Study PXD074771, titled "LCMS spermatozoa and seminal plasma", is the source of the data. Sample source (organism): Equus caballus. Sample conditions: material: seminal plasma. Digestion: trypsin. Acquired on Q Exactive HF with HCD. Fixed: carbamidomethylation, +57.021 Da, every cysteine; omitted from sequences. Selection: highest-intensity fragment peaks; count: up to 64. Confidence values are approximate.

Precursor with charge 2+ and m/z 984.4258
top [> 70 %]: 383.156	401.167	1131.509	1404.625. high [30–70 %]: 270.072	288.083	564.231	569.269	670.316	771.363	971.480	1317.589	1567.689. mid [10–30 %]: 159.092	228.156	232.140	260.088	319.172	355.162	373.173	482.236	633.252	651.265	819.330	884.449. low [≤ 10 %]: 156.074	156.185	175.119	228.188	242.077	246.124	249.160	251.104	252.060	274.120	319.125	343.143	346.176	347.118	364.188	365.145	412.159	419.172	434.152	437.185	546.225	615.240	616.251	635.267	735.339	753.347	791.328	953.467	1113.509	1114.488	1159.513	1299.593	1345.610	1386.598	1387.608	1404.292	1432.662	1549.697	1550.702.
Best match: [Formyl]-DGSLYSWCSLTTSYSGR
Reliability: 0.85
Precursor mass error: +0.2 ppm | Explained intensity: 90% | Backbone bonds with an ion: 14 of 16 | Observed mass: 1966.837 Da
Peaks accounted for:
- 175.119: y1 +R
- 232.140: y2 +G
- 319.172: y3 +S
- 482.236: y4 +Y
- 569.269: y5 +S
- 670.316: y6 +T
- 771.363: y7 +T
- 884.449: y8 +L
- 971.480: y9 +S
- 1131.509: y10 +C
- 1317.589: y11 +W
- 1404.625: y12 +S
- 1567.689: y13 +Y
- 288.083: b3 +[Formyl]-DGS
- 401.167: b4 +L
- 564.231: b5 +Y
- 651.265: b6 +S
- 753.347: y7-H2O
- 953.467: y9-H2O
- 1113.509: y10-H2O
- 1114.488: y10-NH3
- 1387.608: y12-NH3
- 270.072: b3-H2O
- 383.156: b4-H2O
- 546.225: b5-H2O
- 633.252: b6-H2O
- 819.330: b7-H2O
- 260.088: a3
- 373.173: a4
- 246.124: internal SW-CO
- 251.104: internal YS
- 274.120: internal SW
- 319.125: internal WC-CO
- 346.176: internal SLY-H2O
- 347.118: internal WC
- 364.188: internal SLY
- 419.172: internal YSW-H2O
- 434.152: internal SWC
- 437.185: internal YSW
- 159.092: imm(W)